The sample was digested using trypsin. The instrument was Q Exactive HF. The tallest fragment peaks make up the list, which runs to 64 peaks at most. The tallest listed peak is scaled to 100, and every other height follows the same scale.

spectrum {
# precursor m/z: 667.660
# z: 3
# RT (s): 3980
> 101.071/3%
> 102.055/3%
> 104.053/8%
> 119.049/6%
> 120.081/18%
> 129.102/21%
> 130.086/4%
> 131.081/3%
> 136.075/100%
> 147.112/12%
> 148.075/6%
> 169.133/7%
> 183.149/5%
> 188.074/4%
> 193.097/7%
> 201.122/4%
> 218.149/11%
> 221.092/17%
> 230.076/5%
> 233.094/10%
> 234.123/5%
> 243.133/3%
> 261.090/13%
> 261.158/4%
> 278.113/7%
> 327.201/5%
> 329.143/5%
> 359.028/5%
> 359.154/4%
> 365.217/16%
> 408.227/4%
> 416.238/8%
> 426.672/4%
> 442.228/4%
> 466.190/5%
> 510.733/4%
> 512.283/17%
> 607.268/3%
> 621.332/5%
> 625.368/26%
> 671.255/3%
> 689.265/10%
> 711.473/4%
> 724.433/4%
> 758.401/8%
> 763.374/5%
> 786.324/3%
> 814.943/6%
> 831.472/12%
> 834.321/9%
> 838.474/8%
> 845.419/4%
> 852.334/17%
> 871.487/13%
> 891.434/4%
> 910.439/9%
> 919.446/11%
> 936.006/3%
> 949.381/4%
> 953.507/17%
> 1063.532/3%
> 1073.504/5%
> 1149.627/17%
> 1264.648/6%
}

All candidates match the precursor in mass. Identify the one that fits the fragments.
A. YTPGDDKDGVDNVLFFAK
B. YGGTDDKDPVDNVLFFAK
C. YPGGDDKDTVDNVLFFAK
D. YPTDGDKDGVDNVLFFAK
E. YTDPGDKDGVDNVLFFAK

B, peptide YGGTDDKDPVDNVLFFAK.

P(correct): 99%
Identified fragments: 120.081: Imm-F, 129.102: y1-H2O, 130.086: y1-NH3, 136.075: Imm-Y, 147.112: y1, 193.097: a2, 201.122: y2-NH3, 218.149: y2, 221.092: b2, 230.076: int(DN), 261.158: int(LF), 278.113: b3, 327.201: int(NVL), 329.143: int(VDN), 359.154: int(DDK), 365.217: y3, 408.227: int(LFF), 426.672: b8++, 442.228: int(DNVL), 466.190: b9-H2O++, 512.283: y4, 625.368: y5, 724.433: y6, 834.321: b8-H2O, 838.474: y7, 852.334: b8, 910.439: y17-H2O++, 919.446: y17++, 949.381: b9, 953.507: y8, 1149.627: y10, 1264.648: y11